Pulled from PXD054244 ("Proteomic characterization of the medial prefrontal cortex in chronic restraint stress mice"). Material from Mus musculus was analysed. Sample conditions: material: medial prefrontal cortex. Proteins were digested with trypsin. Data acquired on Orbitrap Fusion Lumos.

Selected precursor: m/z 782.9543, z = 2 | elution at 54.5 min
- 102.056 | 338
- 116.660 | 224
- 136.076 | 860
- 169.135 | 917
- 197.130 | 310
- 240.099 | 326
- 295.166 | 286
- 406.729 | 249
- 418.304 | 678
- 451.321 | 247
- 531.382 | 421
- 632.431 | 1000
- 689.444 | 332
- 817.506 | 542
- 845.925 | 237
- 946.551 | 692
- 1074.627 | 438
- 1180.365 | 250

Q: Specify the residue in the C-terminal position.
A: It is leucine or isoleucine (L/I).

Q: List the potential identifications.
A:
* (tmtpro)-LLTGQEQPVYL - near certain, 99%

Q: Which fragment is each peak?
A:
295.166 → y_2
418.304 → b_1
531.382 → b_2
632.431 → b_3
689.444 → b_4
817.506 → b_5
946.551 → b_6
1074.627 → b_7
169.135 → int PV-CO
197.130 → int PV
102.056 → E immonium
136.076 → Y immonium

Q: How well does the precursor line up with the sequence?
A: Calculated m/z 782.9489 implies an error of +6.9 ppm.

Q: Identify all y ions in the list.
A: y2.

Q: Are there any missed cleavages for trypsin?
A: Missed sites: 0.

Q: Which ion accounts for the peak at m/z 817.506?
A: The peak at m/z 817.506 is the ion b_5, which here means the first 5 residues (LLTGQ), charge 1+.